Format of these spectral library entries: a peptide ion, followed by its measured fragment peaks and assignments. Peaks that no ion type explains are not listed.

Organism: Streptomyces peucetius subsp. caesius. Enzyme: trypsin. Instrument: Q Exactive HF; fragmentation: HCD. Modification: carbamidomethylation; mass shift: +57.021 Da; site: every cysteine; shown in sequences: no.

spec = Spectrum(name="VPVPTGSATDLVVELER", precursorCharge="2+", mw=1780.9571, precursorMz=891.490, mz=[169.1339, 171.1131, 175.1188, 181.0972, 197.1288, 199.1080, 238.1186, 256.1289, 278.1860, 296.1974, 304.1613, 343.1610, 393.2484, 414.1974, 417.2469, 515.2442, 546.2917, 645.3583, 734.8862, 743.8925, 841.9543, 857.5167, 972.5408, 1073.5853, 1144.6245, 1231.6616, 1288.6786, 1372.7080, 1389.7274, 1486.7793, 1585.8353], intensity=[4638, 1571, 1348, 288, 9472, 1346, 511, 498, 424, 2019, 258, 557, 295, 437, 826, 262, 854, 1839, 902, 5122, 316, 2158, 1385, 2330, 1481, 1041, 3330, 326, 1980, 9999, 1196], ion=["a2", "internal PT-CO", "y1", "internal PT-H2O", "b2", "internal PT", "internal PTG-H2O", "internal PTG", "b3-H2O", "b3", "y2", "internal PTGS", "b4", "internal PTGSA", "y3", "internal PTGSAT", "y4", "y5", "y14-H2O^2+", "y14^2+", "y16^2+", "y7", "y8", "y9", "y10", "y11", "y12", "y13-NH3", "y13", "y14", "y15"])
Conf.: 0.99

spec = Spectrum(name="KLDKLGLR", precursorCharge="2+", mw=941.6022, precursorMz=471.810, mz=[84.0814, 86.0971, 101.1079, 112.0874, 129.1130, 157.1074, 158.0926, 175.1192, 224.1760, 225.1583, 242.1848, 271.1753, 345.2244, 357.2094, 407.7608, 458.3076, 463.2989, 586.4042, 701.4310, 814.5143], intensity=[9999, 3112, 809, 1041, 288, 359, 1088, 4025, 449, 334, 342, 283, 1133, 311, 472, 1177, 1432, 1843, 3215, 1817], ion=["Imm-K-NH3", "Imm-L/I", "a1", "Imm-R-NH3", "Imm-R", "y1-H2O", "y1-NH3", "y1", "b2-H2O", "b2-NH3", "b2", "y2-NH3", "y3", "b3", "y7^2+", "y4", "precursor-NH3^2+", "y5", "y6", "y7"])
Conf.: 0.99

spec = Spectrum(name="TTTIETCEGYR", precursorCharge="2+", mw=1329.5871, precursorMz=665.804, mz=[136.0760, 158.0932, 175.1208, 185.0923, 203.1039, 286.1399, 304.1531, 321.1578, 395.2040, 524.2487, 684.2829, 785.3270, 896.3646, 914.3699, 1027.4487, 1128.5045], intensity=[3895, 1904, 8752, 4051, 1931, 5603, 756, 2139, 2438, 999, 1856, 6267, 1958, 9999, 4031, 4049], ion=["Imm-Y", "y1-NH3", "y1", "b2-H2O", "b2", "b3-H2O", "b3", "y2-NH3", "y3", "y4", "y5", "y6", "y7-H2O", "y7", "y8", "y9"])
Conf.: 0.99

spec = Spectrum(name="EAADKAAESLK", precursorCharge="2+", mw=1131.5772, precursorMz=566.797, mz=[84.0814, 86.0969, 129.1023, 130.0867, 147.1134, 173.0923, 183.0763, 201.0875, 244.1297, 347.2287, 373.7245, 431.2364, 466.7535, 502.2778, 557.7957, 558.2848, 618.3474, 746.4404, 861.4700], intensity=[6039, 4494, 9999, 5478, 8002, 4633, 4565, 5590, 3330, 2335, 4160, 2663, 3066, 1863, 3659, 2232, 7890, 2759, 5029], ion=["Imm-K-NH3", "Imm-L/I", "y1-H2O", "y1-NH3", "y1", "a2", "b2-H2O", "b2", "a3", "y3", "y7^2+", "y8^2+", "y9^2+", "y10^2+", "precursor-H2O^2+", "precursor-NH3^2+", "y6", "y7", "y8"])
Conf.: 0.99

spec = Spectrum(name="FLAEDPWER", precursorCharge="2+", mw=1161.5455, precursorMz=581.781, mz=[84.0449, 86.0970, 102.0558, 120.0811, 157.1337, 159.0922, 173.0925, 175.1193, 185.1288, 201.0869, 233.1649, 245.0763, 261.1598, 284.1396, 294.1484, 304.1609, 332.1982, 413.1828, 490.2390, 570.2678, 587.2939, 702.3185, 831.3603, 902.4000, 1015.4882], intensity=[327, 3823, 214, 9999, 492, 179, 345, 1546, 447, 525, 6113, 132, 1943, 324, 202, 124, 231, 149, 147, 479, 8334, 645, 674, 2900, 345], ion=["Imm-E-H2O", "Imm-L/I", "Imm-E", "Imm-F", "internal LA-CO", "Imm-W", "internal AE-CO", "y1", "internal LA", "internal AE", "a2", "internal ED", "b2", "internal PW", "y4^2+", "y2", "b3", "internal PWE", "y3", "y4-NH3", "y4", "y5", "y6", "y7", "y8"])
Conf.: 0.99